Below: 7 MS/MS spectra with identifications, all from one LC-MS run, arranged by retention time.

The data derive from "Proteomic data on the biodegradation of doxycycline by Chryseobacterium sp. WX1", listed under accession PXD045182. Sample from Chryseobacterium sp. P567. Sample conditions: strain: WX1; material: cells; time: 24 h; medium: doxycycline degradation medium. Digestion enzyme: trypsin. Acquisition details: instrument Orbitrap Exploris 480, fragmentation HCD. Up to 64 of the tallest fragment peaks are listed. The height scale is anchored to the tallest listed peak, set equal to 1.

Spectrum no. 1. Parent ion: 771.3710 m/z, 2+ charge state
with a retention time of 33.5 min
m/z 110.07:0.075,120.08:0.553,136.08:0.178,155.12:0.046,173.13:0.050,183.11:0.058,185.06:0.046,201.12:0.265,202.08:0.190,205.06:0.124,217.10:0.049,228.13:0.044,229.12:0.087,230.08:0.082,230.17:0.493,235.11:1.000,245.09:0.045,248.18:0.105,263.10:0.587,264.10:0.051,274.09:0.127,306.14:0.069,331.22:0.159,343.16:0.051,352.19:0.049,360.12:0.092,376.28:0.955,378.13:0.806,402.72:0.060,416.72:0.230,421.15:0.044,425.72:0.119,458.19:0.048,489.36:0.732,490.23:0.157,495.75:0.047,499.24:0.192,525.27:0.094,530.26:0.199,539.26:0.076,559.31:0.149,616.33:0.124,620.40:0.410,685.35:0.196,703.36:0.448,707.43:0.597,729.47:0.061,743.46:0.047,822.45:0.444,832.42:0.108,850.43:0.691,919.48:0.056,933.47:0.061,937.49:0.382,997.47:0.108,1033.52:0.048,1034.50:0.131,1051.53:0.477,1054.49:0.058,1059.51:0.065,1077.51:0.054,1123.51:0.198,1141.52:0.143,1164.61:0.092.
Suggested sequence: DFDLNDDSMLK(tmt)
Probability correct: 0.99
Assignments:
m/z 110.07:0.075 (unassigned),120.08:0.553 (immonium F),136.08:0.178 (unassigned),155.12:0.046 (unassigned),173.13:0.050 (unassigned),183.11:0.058 (unassigned),185.06:0.046 (unassigned),201.12:0.265 (internal-DL-CO),202.08:0.190 (unassigned),205.06:0.124 (unassigned),217.10:0.049 (unassigned),228.13:0.044 (internal-LN),229.12:0.087 (internal-DL),230.08:0.082 (internal-ND),230.17:0.493 (cleaved tag),235.11:1.000 (a2),245.09:0.045 (b2-H2O),248.18:0.105 (unassigned),263.10:0.587 (b2),264.10:0.051 (unassigned),274.09:0.127 (unassigned),306.14:0.069 (unassigned),331.22:0.159 (unassigned),343.16:0.051 (unassigned),352.19:0.049 (unassigned),360.12:0.092 (b3-H2O),376.28:0.955 (y1),378.13:0.806 (b3),402.72:0.060 (unassigned),416.72:0.230 (unassigned),421.15:0.044 (unassigned),425.72:0.119 (unassigned),458.19:0.048 (internal-DLND),489.36:0.732 (y2),490.23:0.157 (internal-FDLN),495.75:0.047 (unassigned),499.24:0.192 (unassigned),525.27:0.094 (unassigned),530.26:0.199 (unassigned),539.26:0.076 (unassigned),559.31:0.149 (unassigned),616.33:0.124 (unassigned),620.40:0.410 (y3),685.35:0.196 (unassigned),703.36:0.448 (unassigned),707.43:0.597 (y4),729.47:0.061 (unassigned),743.46:0.047 (unassigned),822.45:0.444 (y5),832.42:0.108 (unassigned),850.43:0.691 (unassigned),919.48:0.056 (y6-H2O),933.47:0.061 (unassigned),937.49:0.382 (y6),997.47:0.108 (unassigned),1033.52:0.048 (y7-H2O),1034.50:0.131 (y7-NH3),1051.53:0.477 (y7),1054.49:0.058 (unassigned),1059.51:0.065 (unassigned),1077.51:0.054 (unassigned),1123.51:0.198 (unassigned),1141.52:0.143 (unassigned),1164.61:0.092 (y8).

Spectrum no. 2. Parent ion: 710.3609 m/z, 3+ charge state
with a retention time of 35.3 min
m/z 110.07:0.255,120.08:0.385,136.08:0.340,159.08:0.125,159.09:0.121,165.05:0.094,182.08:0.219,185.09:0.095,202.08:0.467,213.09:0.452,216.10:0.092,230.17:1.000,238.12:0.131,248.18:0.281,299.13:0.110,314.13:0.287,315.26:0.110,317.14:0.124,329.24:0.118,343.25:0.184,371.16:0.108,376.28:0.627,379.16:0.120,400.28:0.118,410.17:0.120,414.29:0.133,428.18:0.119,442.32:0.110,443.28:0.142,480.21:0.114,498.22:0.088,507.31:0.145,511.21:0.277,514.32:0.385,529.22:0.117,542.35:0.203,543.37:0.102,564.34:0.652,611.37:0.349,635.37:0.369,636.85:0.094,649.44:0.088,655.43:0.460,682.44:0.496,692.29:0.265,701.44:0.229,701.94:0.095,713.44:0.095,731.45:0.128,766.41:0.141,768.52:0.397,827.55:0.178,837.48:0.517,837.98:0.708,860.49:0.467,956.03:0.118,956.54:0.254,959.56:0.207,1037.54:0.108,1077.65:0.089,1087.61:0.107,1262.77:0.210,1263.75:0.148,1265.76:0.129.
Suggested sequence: (tmt)-VLTSTEVQNANNFSNVY
Probability correct: 0.90
Protein: Type IX secretion system sortase PorU (porU, A0A411DIV1)
Location: 802-818
Assignments:
m/z 110.07:0.255 (unassigned),120.08:0.385 (immonium F),136.08:0.340 (immonium Y),159.08:0.125 (unassigned),159.09:0.121 (unassigned),165.05:0.094 (unassigned),182.08:0.219 (y1),185.09:0.095 (unassigned),202.08:0.467 (unassigned),213.09:0.452 (unassigned),216.10:0.092 (unassigned),230.17:1.000 (cleaved tag),238.12:0.131 (unassigned),248.18:0.281 (unassigned),299.13:0.110 (unassigned),314.13:0.287 (unassigned),315.26:0.110 (unassigned),317.14:0.124 (unassigned),329.24:0.118 (b1),343.25:0.184 (unassigned),371.16:0.108 (unassigned),376.28:0.627 (unassigned),379.16:0.120 (unassigned),400.28:0.118 (unassigned),410.17:0.120 (unassigned),414.29:0.133 (unassigned),428.18:0.119 (unassigned),442.32:0.110 (b2),443.28:0.142 (unassigned),480.21:0.114 (unassigned),498.22:0.088 (unassigned),507.31:0.145 (unassigned),511.21:0.277 (unassigned),514.32:0.385 (unassigned),529.22:0.117 (unassigned),542.35:0.203 (unassigned),543.37:0.102 (b3),564.34:0.652 (unassigned),611.37:0.349 (unassigned),635.37:0.369 (unassigned),636.85:0.094 (unassigned),649.44:0.088 (unassigned),655.43:0.460 (unassigned),682.44:0.496 (unassigned),692.29:0.265 (unassigned),701.44:0.229 (unassigned),701.94:0.095 (unassigned),713.44:0.095 (b5-H2O),731.45:0.128 (b5),766.41:0.141 (unassigned),768.52:0.397 (unassigned),827.55:0.178 (unassigned),837.48:0.517 (unassigned),837.98:0.708 (unassigned),860.49:0.467 (b6),956.03:0.118 (unassigned),956.54:0.254 (unassigned),959.56:0.207 (b7),1037.54:0.108 (unassigned),1077.65:0.089 (unassigned),1087.61:0.107 (b8),1262.77:0.210 (unassigned),1263.75:0.148 (unassigned),1265.76:0.129 (unassigned).

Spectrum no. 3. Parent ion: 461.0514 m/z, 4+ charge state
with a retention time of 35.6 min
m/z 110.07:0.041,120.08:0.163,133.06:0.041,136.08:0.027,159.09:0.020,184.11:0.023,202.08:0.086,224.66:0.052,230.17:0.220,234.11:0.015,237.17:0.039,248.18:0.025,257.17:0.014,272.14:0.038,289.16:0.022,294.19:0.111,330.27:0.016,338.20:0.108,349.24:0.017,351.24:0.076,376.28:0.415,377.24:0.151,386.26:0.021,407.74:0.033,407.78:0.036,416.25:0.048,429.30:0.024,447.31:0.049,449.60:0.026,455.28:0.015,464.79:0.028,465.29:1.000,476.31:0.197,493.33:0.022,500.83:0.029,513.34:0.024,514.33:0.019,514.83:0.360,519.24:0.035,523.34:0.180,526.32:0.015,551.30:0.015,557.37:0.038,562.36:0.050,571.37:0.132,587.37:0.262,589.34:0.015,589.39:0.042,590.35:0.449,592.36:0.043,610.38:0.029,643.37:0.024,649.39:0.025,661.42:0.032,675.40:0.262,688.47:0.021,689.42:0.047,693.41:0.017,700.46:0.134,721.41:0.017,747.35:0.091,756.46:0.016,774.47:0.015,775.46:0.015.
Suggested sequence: (tmt)-NK(tmt)IDVILGT(-h2o)AK(tmt)
Probability correct: 0.90
Assignments:
m/z 110.07:0.041 (unassigned),120.08:0.163 (unassigned),133.06:0.041 (unassigned),136.08:0.027 (unassigned),159.09:0.020 (unassigned),184.11:0.023 (unassigned),202.08:0.086 (unassigned),224.66:0.052 (unassigned),230.17:0.220 (cleaved tag),234.11:0.015 (unassigned),237.17:0.039 (unassigned),248.18:0.025 (unassigned),257.17:0.014 (unassigned),272.14:0.038 (unassigned),289.16:0.022 (unassigned),294.19:0.111 (y4++),330.27:0.016 (unassigned),338.20:0.108 (unassigned),349.24:0.017 (unassigned),351.24:0.076 (b2++),376.28:0.415 (y1),377.24:0.151 (unassigned),386.26:0.021 (unassigned),407.74:0.033 (unassigned),407.78:0.036 (b3++),416.25:0.048 (unassigned),429.30:0.024 (y2-H2O),447.31:0.049 (y2),449.60:0.026 (unassigned),455.28:0.015 (unassigned),464.79:0.028 (unassigned),465.29:1.000 (b4++),476.31:0.197 (unassigned),493.33:0.022 (unassigned),500.83:0.029 (unassigned),513.34:0.024 (unassigned),514.33:0.019 (unassigned),514.83:0.360 (b5++),519.24:0.035 (unassigned),523.34:0.180 (unassigned),526.32:0.015 (unassigned),551.30:0.015 (unassigned),557.37:0.038 (unassigned),562.36:0.050 (unassigned),571.37:0.132 (b6++),587.37:0.262 (y4),589.34:0.015 (unassigned),589.39:0.042 (unassigned),590.35:0.449 (unassigned),592.36:0.043 (unassigned),610.38:0.029 (unassigned),643.37:0.024 (unassigned),649.39:0.025 (unassigned),661.42:0.032 (unassigned),675.40:0.262 (unassigned),688.47:0.021 (unassigned),689.42:0.047 (unassigned),693.41:0.017 (unassigned),700.46:0.134 (y5),721.41:0.017 (unassigned),747.35:0.091 (unassigned),756.46:0.016 (unassigned),774.47:0.015 (unassigned),775.46:0.015 (unassigned).

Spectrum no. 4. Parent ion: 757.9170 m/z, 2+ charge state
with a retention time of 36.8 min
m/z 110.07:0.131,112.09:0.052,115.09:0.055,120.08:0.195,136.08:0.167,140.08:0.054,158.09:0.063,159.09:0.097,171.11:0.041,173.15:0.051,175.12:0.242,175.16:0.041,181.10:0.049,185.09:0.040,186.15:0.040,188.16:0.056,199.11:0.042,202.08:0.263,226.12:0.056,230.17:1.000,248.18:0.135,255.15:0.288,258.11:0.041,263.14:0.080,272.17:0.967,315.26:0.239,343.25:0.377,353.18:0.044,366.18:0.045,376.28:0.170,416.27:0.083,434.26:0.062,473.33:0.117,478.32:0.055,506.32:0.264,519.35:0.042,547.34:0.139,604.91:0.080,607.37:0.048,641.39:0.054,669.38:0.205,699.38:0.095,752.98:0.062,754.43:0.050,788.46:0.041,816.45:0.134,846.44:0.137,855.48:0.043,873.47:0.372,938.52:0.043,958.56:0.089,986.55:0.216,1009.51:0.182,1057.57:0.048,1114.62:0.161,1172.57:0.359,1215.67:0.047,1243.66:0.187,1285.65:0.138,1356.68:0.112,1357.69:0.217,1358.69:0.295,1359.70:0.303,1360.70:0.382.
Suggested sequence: (tmt)-LYYFGIQEPR
Probability correct: 0.99
Protein: Xaa-Pro aminopeptidase (EU348_07815, A0A411DL34)
Location: 49-58
Assignments:
m/z 110.07:0.131 (unassigned),112.09:0.052 (immonium R-NH3),115.09:0.055 (unassigned),120.08:0.195 (immonium F),136.08:0.167 (immonium Y),140.08:0.054 (unassigned),158.09:0.063 (y1-NH3),159.09:0.097 (unassigned),171.11:0.041 (internal-GI),173.15:0.051 (unassigned),175.12:0.242 (y1),175.16:0.041 (unassigned),181.10:0.049 (unassigned),185.09:0.040 (unassigned),186.15:0.040 (unassigned),188.16:0.056 (unassigned),199.11:0.042 (unassigned),202.08:0.263 (unassigned),226.12:0.056 (unassigned),230.17:1.000 (cleaved tag),248.18:0.135 (unassigned),255.15:0.288 (y2-NH3),258.11:0.041 (internal-QE),263.14:0.080 (unassigned),272.17:0.967 (y2),315.26:0.239 (a1),343.25:0.377 (b1),353.18:0.044 (unassigned),366.18:0.045 (unassigned),376.28:0.170 (unassigned),416.27:0.083 (unassigned),434.26:0.062 (unassigned),473.33:0.117 (unassigned),478.32:0.055 (a2),506.32:0.264 (b2),519.35:0.042 (unassigned),547.34:0.139 (unassigned),604.91:0.080 (unassigned),607.37:0.048 (unassigned),641.39:0.054 (a3),669.38:0.205 (b3),699.38:0.095 (y6),752.98:0.062 (unassigned),754.43:0.050 (unassigned),788.46:0.041 (unassigned),816.45:0.134 (b4),846.44:0.137 (y7),855.48:0.043 (unassigned),873.47:0.372 (b5),938.52:0.043 (unassigned),958.56:0.089 (a6),986.55:0.216 (b6),1009.51:0.182 (y8),1057.57:0.048 (unassigned),1114.62:0.161 (b7),1172.57:0.359 (y9),1215.67:0.047 (a8),1243.66:0.187 (b8),1285.65:0.138 (unassigned),1356.68:0.112 (unassigned),1357.69:0.217 (unassigned),1358.69:0.295 (unassigned),1359.70:0.303 (unassigned),1360.70:0.382 (unassigned).

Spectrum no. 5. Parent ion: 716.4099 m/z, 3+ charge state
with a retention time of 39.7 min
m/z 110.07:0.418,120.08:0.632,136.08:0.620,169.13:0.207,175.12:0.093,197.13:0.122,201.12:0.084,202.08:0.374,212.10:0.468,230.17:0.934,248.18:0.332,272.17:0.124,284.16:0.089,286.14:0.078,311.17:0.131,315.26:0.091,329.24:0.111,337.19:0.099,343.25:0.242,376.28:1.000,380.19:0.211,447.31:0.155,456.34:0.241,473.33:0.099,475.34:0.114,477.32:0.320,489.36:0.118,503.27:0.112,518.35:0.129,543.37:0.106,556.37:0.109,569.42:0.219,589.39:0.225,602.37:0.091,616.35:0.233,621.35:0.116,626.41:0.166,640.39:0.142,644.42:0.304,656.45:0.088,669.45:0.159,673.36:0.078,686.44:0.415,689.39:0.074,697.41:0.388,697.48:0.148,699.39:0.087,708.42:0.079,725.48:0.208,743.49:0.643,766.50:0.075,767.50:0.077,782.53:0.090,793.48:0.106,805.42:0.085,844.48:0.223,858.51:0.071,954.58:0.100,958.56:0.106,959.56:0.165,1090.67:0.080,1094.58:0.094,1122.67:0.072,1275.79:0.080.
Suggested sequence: (tmt)-VITTVPNVSYFGYTK(tmt)
Probability correct: 0.99
Assignments:
m/z 110.07:0.418 (unassigned),120.08:0.632 (immonium F),136.08:0.620 (immonium Y),169.13:0.207 (unassigned),175.12:0.093 (unassigned),197.13:0.122 (unassigned),201.12:0.084 (unassigned),202.08:0.374 (unassigned),212.10:0.468 (unassigned),230.17:0.934 (cleaved tag),248.18:0.332 (unassigned),272.17:0.124 (unassigned),284.16:0.089 (unassigned),286.14:0.078 (unassigned),311.17:0.131 (internal-VPN),315.26:0.091 (unassigned),329.24:0.111 (b1),337.19:0.099 (unassigned),343.25:0.242 (unassigned),376.28:1.000 (y1),380.19:0.211 (unassigned),447.31:0.155 (unassigned),456.34:0.241 (unassigned),473.33:0.099 (unassigned),475.34:0.114 (unassigned),477.32:0.320 (y2),489.36:0.118 (unassigned),503.27:0.112 (unassigned),518.35:0.129 (unassigned),543.37:0.106 (b3),556.37:0.109 (unassigned),569.42:0.219 (unassigned),589.39:0.225 (unassigned),602.37:0.091 (unassigned),616.35:0.233 (unassigned),621.35:0.116 (unassigned),626.41:0.166 (b4-H2O),640.39:0.142 (y3),644.42:0.304 (b4),656.45:0.088 (unassigned),669.45:0.159 (unassigned),673.36:0.078 (unassigned),686.44:0.415 (unassigned),689.39:0.074 (unassigned),697.41:0.388 (y4),697.48:0.148 (unassigned),699.39:0.087 (unassigned),708.42:0.079 (unassigned),725.48:0.208 (b5-H2O),743.49:0.643 (b5),766.50:0.075 (unassigned),767.50:0.077 (unassigned),782.53:0.090 (unassigned),793.48:0.106 (unassigned),805.42:0.085 (unassigned),844.48:0.223 (y5),858.51:0.071 (unassigned),954.58:0.100 (b7),958.56:0.106 (unassigned),959.56:0.165 (unassigned),1090.67:0.080 (unassigned),1094.58:0.094 (y7),1122.67:0.072 (b9-H2O),1275.79:0.080 (unassigned).

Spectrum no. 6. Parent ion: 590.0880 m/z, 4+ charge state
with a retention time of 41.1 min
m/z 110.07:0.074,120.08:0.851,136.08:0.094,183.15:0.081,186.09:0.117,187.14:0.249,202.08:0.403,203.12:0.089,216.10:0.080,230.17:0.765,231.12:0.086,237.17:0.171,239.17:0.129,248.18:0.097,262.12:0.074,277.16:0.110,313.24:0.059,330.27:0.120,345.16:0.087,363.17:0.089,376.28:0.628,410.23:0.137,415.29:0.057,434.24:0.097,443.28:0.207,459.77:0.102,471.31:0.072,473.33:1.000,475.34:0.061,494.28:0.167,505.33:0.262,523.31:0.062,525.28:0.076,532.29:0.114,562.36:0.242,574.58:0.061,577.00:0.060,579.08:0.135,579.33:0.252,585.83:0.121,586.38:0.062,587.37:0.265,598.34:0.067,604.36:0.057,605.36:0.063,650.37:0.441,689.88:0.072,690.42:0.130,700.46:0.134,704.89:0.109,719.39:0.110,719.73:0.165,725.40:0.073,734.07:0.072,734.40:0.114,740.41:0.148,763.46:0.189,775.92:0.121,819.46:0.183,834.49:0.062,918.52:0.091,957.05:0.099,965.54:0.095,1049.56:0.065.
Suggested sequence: K(tmt)FGQEVMVFNTFLNPK(tmt)
Probability correct: 0.90
Protein: DUF4286 family protein (EU348_02735, A0A411DID8)
Location: 85-100
Assignments:
m/z 110.07:0.074 (unassigned),120.08:0.851 (immonium F),136.08:0.094 (unassigned),183.15:0.081 (unassigned),186.09:0.117 (internal-GQ),187.14:0.249 (unassigned),202.08:0.403 (unassigned),203.12:0.089 (internal-VM-CO),216.10:0.080 (internal-NT),230.17:0.765 (cleaved tag),231.12:0.086 (internal-VM),237.17:0.171 (y2++),239.17:0.129 (unassigned),248.18:0.097 (unassigned),262.12:0.074 (internal-FN),277.16:0.110 (unassigned),313.24:0.059 (unassigned),330.27:0.120 (a1),345.16:0.087 (internal-FNT-H2O),363.17:0.089 (internal-FNT),376.28:0.628 (y1),410.23:0.137 (b5++),415.29:0.057 (unassigned),434.24:0.097 (unassigned),443.28:0.207 (unassigned),459.77:0.102 (b6++),471.31:0.072 (unassigned),473.33:1.000 (y2),475.34:0.061 (unassigned),494.28:0.167 (unassigned),505.33:0.262 (b2),523.31:0.062 (unassigned),525.28:0.076 (b7++),532.29:0.114 (unassigned),562.36:0.242 (b3),574.58:0.061 (unassigned),577.00:0.060 (unassigned),579.08:0.135 (unassigned),579.33:0.252 (unassigned),585.83:0.121 (p-NH3++++),586.38:0.062 (unassigned),587.37:0.265 (y3),598.34:0.067 (unassigned),604.36:0.057 (unassigned),605.36:0.063 (unassigned),650.37:0.441 (unassigned),689.88:0.072 (unassigned),690.42:0.130 (b4),700.46:0.134 (y4),704.89:0.109 (unassigned),719.39:0.110 (unassigned),719.73:0.165 (unassigned),725.40:0.073 (unassigned),734.07:0.072 (unassigned),734.40:0.114 (unassigned),740.41:0.148 (unassigned),763.46:0.189 (unassigned),775.92:0.121 (unassigned),819.46:0.183 (b5),834.49:0.062 (unassigned),918.52:0.091 (b6),957.05:0.099 (unassigned),965.54:0.095 (unassigned),1049.56:0.065 (b7).

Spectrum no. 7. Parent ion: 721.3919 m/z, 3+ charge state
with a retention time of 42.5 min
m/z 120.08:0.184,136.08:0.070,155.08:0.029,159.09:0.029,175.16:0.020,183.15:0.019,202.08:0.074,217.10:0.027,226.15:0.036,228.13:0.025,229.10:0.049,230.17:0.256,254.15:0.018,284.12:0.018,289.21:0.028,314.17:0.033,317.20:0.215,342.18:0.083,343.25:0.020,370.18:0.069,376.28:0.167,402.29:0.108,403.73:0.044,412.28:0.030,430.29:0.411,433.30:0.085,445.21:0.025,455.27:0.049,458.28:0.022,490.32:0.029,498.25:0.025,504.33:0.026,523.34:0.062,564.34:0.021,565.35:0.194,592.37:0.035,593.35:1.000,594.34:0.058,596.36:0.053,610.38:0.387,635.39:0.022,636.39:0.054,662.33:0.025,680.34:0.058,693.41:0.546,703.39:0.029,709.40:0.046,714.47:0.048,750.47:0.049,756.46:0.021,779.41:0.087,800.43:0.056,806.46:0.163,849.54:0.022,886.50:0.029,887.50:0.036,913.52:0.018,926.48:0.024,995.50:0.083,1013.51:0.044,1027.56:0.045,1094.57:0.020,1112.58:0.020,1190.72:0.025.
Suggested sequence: (tmt)-N(deam)FTSVFSVLMPGEFK(tmt)
Probability correct: 0.95
Protein: STAS/SEC14 domain-containing protein (EU348_16630, A0A411DQS8)
Location: 90-104
Assignments:
m/z 120.08:0.184 (immonium F),136.08:0.070 (unassigned),155.08:0.029 (unassigned),159.09:0.029 (unassigned),175.16:0.020 (unassigned),183.15:0.019 (unassigned),202.08:0.074 (unassigned),217.10:0.027 (unassigned),226.15:0.036 (unassigned),228.13:0.025 (unassigned),229.10:0.049 (unassigned),230.17:0.256 (cleaved tag),254.15:0.018 (unassigned),284.12:0.018 (internal-PGE),289.21:0.028 (unassigned),314.17:0.033 (unassigned),317.20:0.215 (a1),342.18:0.083 (internal-LMP),343.25:0.020 (unassigned),370.18:0.069 (unassigned),376.28:0.167 (y1),402.29:0.108 (unassigned),403.73:0.044 (y5++),412.28:0.030 (unassigned),430.29:0.411 (unassigned),433.30:0.085 (unassigned),445.21:0.025 (unassigned),455.27:0.049 (unassigned),458.28:0.022 (unassigned),490.32:0.029 (unassigned),498.25:0.025 (unassigned),504.33:0.026 (unassigned),523.34:0.062 (y2),564.34:0.021 (unassigned),565.35:0.194 (unassigned),592.37:0.035 (unassigned),593.35:1.000 (unassigned),594.34:0.058 (unassigned),596.36:0.053 (unassigned),610.38:0.387 (unassigned),635.39:0.022 (unassigned),636.39:0.054 (unassigned),662.33:0.025 (b4-H2O),680.34:0.058 (b4),693.41:0.546 (unassigned),703.39:0.029 (unassigned),709.40:0.046 (y4),714.47:0.048 (unassigned),750.47:0.049 (unassigned),756.46:0.021 (unassigned),779.41:0.087 (b5),800.43:0.056 (unassigned),806.46:0.163 (y5),849.54:0.022 (unassigned),886.50:0.029 (unassigned),887.50:0.036 (unassigned),913.52:0.018 (unassigned),926.48:0.024 (b6),995.50:0.083 (b7-H2O),1013.51:0.044 (b7),1027.56:0.045 (unassigned),1094.57:0.020 (b8-H2O),1112.58:0.020 (b8),1190.72:0.025 (unassigned).